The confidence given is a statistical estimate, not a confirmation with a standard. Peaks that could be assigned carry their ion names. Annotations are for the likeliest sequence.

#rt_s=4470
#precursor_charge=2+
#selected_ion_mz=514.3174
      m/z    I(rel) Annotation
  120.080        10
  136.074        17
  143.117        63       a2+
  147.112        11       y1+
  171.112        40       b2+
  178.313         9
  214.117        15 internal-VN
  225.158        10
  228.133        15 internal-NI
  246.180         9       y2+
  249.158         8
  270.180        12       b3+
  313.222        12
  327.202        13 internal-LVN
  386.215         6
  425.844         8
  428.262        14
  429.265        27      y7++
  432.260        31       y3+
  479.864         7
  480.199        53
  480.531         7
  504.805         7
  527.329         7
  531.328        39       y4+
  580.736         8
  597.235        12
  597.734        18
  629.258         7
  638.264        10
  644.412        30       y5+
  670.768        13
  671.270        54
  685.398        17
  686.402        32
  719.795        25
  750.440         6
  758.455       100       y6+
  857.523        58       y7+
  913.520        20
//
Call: GLVNIVWVK (0.99)
Modifications: none
Molecular formula: C50H82N12O11
Matched intensity: 54%
Backbone bonds with an ion: 7 of 8

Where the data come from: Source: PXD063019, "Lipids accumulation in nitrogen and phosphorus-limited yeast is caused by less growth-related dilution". Species in the dataset: Yarrowia lipolytica and Rhodotorula toruloides. Recorded for this sample: strain: IFO0880; material: cells; method: label-free data-dependent acquisition, Orbitrap Fusion Lumos. Digest: trypsin. Fragmentation method: HCD.